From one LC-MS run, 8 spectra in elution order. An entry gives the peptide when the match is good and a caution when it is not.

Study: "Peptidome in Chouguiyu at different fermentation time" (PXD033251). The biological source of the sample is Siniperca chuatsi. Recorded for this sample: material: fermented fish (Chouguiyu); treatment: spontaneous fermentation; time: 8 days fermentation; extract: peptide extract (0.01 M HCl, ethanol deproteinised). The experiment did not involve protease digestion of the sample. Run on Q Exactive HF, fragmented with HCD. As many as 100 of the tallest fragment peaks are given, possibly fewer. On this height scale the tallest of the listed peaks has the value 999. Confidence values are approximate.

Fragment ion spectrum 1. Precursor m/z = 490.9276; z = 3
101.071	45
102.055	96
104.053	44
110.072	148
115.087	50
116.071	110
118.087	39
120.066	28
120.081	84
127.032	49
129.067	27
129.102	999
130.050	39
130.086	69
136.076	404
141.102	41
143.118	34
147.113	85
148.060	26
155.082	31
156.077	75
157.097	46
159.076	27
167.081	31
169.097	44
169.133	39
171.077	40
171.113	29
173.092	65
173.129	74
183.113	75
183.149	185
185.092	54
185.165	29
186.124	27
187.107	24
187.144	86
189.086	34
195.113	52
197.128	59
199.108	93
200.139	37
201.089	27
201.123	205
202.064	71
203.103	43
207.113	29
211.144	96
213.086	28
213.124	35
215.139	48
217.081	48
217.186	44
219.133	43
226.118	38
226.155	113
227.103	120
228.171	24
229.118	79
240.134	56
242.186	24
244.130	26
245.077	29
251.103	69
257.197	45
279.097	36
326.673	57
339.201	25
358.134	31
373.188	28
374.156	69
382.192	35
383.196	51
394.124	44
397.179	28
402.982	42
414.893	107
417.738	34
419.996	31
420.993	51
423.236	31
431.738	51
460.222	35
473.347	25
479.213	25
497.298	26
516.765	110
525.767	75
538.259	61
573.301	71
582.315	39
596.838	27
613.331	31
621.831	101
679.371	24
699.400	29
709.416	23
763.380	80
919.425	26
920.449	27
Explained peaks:
129.102: y_1-H2O
136.076: imm(Y)
201.123: a_2
110.072: imm(H)
516.765: y_9(2+)
414.893: y_11(3+)
621.831: y_11(2+)
147.113: y_1
229.118: b_2
573.301: y_10(2+)
130.086: y_1-NH3
460.222: y_8(2+)
Suggested sequence: LDPIISDRHGGYK (prob. 0.90)
Monoisotopic mass: 1469.7627 Da
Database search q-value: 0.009

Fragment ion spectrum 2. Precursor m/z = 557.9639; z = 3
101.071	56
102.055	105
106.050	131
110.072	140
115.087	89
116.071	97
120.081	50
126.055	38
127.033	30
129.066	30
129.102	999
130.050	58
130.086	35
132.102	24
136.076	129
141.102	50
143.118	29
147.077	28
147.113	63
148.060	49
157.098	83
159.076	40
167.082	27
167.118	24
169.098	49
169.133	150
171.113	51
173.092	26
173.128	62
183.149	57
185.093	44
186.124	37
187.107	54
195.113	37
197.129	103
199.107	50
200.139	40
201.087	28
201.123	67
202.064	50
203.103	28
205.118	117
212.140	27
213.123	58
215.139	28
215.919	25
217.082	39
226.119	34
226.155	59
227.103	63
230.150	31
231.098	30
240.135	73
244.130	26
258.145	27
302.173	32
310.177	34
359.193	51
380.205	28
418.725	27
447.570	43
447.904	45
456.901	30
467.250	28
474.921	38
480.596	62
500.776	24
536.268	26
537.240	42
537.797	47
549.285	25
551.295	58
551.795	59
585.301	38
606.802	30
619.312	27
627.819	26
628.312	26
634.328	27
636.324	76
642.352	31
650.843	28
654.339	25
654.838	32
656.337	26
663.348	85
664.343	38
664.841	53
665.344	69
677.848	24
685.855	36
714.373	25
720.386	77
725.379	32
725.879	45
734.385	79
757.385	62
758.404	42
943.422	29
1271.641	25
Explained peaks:
129.102: a_2
110.072: imm(H)
106.050: y_1
136.076: imm(Y)
205.118: y_2
102.055: imm(E)
157.098: b_2
734.385: b_13(2+)
636.324: b_11(2+)
665.344: b_6
187.107: y_2-H2O
725.879: b_13-NH3(2+)
537.240: b_5
758.404: y_13(2+)
725.379: b_13-H2O(2+)
943.422: b_8
627.819: b_11-NH3(2+)
536.268: b_9(2+)
1271.641: b_11
Suggested sequence: GVNHEKYDKSLPVVS (prob. 0.99)
Monoisotopic mass: 1670.8628 Da
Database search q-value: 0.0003

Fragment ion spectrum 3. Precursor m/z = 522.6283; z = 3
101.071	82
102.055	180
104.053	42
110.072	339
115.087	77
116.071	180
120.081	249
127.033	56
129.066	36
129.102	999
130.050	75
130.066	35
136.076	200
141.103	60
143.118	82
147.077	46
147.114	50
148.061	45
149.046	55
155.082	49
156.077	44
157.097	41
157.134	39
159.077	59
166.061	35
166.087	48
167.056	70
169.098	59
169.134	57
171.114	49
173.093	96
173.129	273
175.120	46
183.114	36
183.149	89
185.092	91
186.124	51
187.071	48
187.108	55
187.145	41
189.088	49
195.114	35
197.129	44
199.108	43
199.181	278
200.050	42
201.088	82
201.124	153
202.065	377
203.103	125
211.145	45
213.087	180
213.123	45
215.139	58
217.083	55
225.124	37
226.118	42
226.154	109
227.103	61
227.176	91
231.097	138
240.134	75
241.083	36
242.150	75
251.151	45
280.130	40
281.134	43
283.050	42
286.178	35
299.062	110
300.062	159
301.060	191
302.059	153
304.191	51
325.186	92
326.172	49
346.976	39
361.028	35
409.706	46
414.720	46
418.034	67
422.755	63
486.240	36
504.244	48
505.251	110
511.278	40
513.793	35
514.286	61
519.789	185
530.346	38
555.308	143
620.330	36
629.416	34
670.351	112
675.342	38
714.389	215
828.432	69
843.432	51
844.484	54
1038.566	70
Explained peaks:
199.181: a_2
714.389: y_6
519.789: y_9(2+)
102.055: imm(E)
555.308: y_10(2+)
670.351: y_12(2+)
227.176: b_2
130.050: y_1-H2O
1038.566: y_9
828.432: y_7
414.720: y_7(2+)
148.061: y_1
511.278: y_9-NH3(2+)
Suggested sequence: LLTEAPLNPKANRE (prob. 0.90)
Monoisotopic mass: 1564.8573 Da
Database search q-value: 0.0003

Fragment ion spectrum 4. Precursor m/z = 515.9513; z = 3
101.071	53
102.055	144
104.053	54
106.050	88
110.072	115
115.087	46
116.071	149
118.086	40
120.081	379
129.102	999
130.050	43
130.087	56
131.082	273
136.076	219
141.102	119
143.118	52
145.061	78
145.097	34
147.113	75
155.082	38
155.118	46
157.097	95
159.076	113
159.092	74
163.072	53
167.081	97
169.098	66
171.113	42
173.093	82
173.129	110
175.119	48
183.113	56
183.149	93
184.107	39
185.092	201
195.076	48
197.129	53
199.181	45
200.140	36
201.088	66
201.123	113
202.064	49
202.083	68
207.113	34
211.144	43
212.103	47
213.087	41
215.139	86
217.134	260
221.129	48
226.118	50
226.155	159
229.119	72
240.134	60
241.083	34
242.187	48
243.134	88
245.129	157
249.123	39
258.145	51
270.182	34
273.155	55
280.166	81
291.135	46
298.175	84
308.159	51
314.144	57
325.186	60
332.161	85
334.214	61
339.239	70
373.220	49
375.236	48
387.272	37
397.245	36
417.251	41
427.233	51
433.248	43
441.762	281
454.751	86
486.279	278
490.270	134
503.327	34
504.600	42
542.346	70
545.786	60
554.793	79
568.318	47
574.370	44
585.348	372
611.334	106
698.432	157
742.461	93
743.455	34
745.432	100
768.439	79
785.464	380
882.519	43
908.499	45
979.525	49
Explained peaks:
136.076: imm(Y)
102.055: imm(E)
490.270: y_9(2+)
611.334: y_11(2+)
745.432: y_7
454.751: y_8(2+)
554.793: y_10(2+)
325.186: b_3
545.786: y_10-H2O(2+)
308.159: b_3-NH3
979.525: y_9
373.220: y_7(2+)
375.236: y_3
175.119: y_1
195.076: b_2-NH3
212.103: b_2
908.499: y_8
574.370: y_5
184.107: a_2
503.327: y_4
Suggested sequence: NPLLEAYGNAKTVR (prob. 0.90)
Monoisotopic mass: 1544.8311 Da
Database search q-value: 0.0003

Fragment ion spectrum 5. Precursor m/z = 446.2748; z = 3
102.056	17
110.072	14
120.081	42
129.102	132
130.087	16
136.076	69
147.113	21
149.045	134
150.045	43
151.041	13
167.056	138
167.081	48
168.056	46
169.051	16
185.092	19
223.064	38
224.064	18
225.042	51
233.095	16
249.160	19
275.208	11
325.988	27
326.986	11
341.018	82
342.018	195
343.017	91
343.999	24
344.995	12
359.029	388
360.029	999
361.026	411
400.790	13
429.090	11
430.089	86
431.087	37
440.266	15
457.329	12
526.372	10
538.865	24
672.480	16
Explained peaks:
129.102: y_1-H2O
136.076: imm(Y)
538.865: y_9(2+)
147.113: y_1
102.056: a_1
130.087: y_1-NH3
233.095: a_2
672.480: y_6
440.266: precursor-H2O(3+)
400.790: y_7(2+)
457.329: y_8(2+)
275.208: y_2
Suggested sequence: EMYLKGKLVKK (prob. 0.90)
Monoisotopic mass: 1335.7948 Da
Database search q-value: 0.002

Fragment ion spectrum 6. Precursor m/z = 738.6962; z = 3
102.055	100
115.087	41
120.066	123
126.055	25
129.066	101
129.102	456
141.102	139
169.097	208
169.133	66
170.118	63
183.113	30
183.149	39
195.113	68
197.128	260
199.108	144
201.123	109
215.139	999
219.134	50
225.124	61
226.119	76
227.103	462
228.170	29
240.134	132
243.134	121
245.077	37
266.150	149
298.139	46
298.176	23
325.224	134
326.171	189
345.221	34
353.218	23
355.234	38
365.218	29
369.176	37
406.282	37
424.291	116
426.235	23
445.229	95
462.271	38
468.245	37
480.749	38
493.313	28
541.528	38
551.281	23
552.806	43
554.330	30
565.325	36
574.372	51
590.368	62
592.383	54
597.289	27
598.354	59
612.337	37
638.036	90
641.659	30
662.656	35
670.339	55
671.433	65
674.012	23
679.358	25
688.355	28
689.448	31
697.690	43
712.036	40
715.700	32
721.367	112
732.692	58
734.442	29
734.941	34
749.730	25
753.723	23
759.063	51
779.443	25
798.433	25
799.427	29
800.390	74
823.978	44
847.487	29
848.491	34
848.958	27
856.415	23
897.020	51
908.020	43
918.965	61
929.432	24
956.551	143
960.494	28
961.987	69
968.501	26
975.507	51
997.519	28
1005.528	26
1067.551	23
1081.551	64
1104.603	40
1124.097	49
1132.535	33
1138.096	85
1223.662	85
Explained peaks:
201.123: a_2
102.055: a_1
800.390: y_14(2+)
732.692: precursor-H2O(3+)
480.749: y_7(2+)
245.077: y_2-H2O
468.245: b_4-H2O
662.656: y_17(3+)
1132.535: y_9
960.494: y_7
597.289: b_5-H2O
929.432: y_16(2+)
Suggested sequence: EVKEEPAEAVGDWRKNIED (prob. 0.60); alternatively other (prob. 0.40)

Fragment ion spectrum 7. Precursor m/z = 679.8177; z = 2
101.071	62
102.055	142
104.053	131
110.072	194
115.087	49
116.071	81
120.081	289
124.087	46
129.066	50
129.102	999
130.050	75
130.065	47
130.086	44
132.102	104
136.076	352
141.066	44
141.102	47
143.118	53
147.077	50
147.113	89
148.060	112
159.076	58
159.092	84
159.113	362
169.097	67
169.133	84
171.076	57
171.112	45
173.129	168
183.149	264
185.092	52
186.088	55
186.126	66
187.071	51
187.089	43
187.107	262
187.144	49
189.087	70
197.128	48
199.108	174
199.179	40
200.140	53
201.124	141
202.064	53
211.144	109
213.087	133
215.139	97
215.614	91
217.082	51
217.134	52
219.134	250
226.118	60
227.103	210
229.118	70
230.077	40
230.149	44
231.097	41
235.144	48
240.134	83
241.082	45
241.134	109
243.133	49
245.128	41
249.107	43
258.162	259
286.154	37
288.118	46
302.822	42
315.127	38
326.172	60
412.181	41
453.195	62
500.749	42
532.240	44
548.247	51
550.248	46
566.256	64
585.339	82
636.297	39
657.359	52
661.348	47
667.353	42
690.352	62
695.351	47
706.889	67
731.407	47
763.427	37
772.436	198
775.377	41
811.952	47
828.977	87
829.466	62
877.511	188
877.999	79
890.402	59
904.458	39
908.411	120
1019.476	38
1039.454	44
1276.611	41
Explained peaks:
219.134: y_2
110.072: imm(H)
102.055: a_1
201.124: y_2-H2O
104.053: imm(M)
908.411: b_8
132.102: y_1
215.139: a_2
566.256: b_5
890.402: b_8-H2O
548.247: b_5-H2O
243.133: b_2
1039.454: b_9
775.377: b_7-H2O
Suggested sequence: ELDHALNDMTSI (prob. 0.95)
Monoisotopic mass: 1357.6184 Da
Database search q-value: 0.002

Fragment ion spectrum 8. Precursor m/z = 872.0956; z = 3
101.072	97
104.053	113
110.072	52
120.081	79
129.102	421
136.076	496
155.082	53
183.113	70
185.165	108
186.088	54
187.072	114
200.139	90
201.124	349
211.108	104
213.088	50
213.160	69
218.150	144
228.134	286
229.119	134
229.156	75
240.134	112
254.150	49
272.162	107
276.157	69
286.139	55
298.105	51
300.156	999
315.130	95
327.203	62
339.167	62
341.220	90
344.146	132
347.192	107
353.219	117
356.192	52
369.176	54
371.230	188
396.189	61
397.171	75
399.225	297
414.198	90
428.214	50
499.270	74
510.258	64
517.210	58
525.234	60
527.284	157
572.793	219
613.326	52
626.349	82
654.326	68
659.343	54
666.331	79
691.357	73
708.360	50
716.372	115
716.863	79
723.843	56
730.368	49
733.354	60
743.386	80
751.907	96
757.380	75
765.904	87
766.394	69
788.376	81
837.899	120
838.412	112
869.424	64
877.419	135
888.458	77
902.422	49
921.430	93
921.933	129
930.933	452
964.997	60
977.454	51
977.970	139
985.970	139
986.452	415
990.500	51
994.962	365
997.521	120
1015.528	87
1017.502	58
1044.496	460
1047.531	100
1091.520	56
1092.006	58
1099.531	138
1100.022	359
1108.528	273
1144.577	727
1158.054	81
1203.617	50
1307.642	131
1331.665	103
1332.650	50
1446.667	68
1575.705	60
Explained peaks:
300.156: b_3
1044.496: y_19(2+)
930.933: y_17(2+)
986.452: y_18-NH3(2+)
994.962: y_18(2+)
1100.022: y_20-NH3(2+)
201.124: y_2-NH3
399.225: b_4
228.134: internal VQ
1108.528: y_20(2+)
371.230: a_4
527.284: b_5
218.150: y_2
985.970: y_18-H2O(2+)
1099.531: y_20-H2O(2+)
229.119: internal DL
344.146: internal VED
1307.642: precursor(2+)
921.933: y_17-H2O(2+)
837.899: y_15(2+)
187.072: b_2
185.165: internal LV-CO
272.162: a_3
347.192: y_3
1331.665: y_12
101.072: imm(Q)
315.130: internal QGE
341.220: internal LVQ
414.198: internal VQGE
200.139: y_2-H2O
626.349: b_6
1158.054: y_21(2+)
788.376: y_14(2+)
666.331: y_12(2+)
888.458: y_8
213.160: internal LV
1446.667: y_13
510.258: b_5-NH3
327.203: internal VQV
1575.705: y_14
1017.502: y_9
723.843: y_13(2+)
286.139: internal GEV
186.088: internal QG
356.192: internal QVQ
428.214: internal VQEA
902.422: y_16(2+)
Suggested sequence: ADLVQVQGEVEDSVQEARNAEEKA (prob. 0.99)
Monoisotopic mass: 2613.2518 Da
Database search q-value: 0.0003